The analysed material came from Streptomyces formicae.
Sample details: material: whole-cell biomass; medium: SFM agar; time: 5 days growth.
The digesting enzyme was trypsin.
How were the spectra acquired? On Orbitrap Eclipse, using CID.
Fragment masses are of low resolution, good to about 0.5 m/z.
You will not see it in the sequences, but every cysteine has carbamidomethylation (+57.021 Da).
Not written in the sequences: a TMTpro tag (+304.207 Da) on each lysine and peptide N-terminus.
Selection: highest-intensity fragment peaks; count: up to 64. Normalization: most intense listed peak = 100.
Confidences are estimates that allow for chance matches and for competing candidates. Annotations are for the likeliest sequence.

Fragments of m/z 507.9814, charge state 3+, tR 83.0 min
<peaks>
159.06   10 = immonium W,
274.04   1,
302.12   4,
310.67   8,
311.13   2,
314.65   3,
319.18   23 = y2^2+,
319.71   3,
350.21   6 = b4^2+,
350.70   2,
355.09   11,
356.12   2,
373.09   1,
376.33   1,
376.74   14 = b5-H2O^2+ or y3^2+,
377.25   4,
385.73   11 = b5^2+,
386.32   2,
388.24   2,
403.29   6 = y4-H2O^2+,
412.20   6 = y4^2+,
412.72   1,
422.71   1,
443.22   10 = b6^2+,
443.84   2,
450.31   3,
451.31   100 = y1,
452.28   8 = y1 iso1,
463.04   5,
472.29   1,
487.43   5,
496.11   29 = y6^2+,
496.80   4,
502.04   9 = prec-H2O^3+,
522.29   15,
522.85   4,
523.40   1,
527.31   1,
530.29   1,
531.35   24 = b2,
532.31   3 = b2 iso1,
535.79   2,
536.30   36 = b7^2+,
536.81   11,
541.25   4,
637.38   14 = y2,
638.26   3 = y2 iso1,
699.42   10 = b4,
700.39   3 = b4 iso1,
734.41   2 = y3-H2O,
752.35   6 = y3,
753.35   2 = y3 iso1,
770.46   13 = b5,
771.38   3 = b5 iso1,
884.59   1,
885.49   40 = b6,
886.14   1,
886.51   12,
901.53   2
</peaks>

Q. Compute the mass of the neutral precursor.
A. Mass (neutral) 1520.922 Da, computed as (m/z − 1.00728) × 3.

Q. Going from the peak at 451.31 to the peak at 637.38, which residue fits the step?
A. The gap amounts to 186.07; the matching residue is tryptophan (W) at residue mass 186.08.

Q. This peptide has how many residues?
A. Peptide length = 8 residues.

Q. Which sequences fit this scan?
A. LIPAADWK, probability 99%

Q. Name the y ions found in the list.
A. y1, y2, y3, y4 and y6.

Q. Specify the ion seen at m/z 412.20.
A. The ion observed at m/z 412.20 is y4^2+. It represents the last 4 residues (ADWK), charge 2+.

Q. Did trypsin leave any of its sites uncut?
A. None present.